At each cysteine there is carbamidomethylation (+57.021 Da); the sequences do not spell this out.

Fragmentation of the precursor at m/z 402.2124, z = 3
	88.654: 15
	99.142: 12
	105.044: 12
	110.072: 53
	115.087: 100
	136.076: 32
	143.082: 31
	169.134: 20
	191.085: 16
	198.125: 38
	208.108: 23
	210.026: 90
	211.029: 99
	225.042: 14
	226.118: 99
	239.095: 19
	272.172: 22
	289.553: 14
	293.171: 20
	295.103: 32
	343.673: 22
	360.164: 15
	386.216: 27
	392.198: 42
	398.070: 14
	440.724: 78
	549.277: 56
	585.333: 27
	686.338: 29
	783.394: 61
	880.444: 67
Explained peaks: 110.072: imm. H, 136.076: imm. Y, 169.134: a_2, 198.125: internal-PQ-CO, 226.118: internal-PQ, 272.172: y_2, 343.673: y_5^2, 386.216: y_3, 392.198: y_6^2, 440.724: y_7^2, 549.277: y_4, 686.338: y_5, 783.394: y_6, 880.444: y_7
Sequence: VPQPPHYNPR 99%
PTMs: none; Calculated monoisotopic mass: 1203.6149 Da; Error: +0.4 ppm; Explained intensity: 54%; Bonds covered: 6 of 9; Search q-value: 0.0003; Species: Chlamydomonas reinhardtii; Observed mass: 1203.615 Da; Stretches of unproven order: V1-Q3, P9-R10

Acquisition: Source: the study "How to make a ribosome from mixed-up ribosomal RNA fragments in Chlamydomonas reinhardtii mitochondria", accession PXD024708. Sampled organism(s): Chlamydomonas reinhardtii. The digest was prepared with trypsin. Acquired on Q Exactive.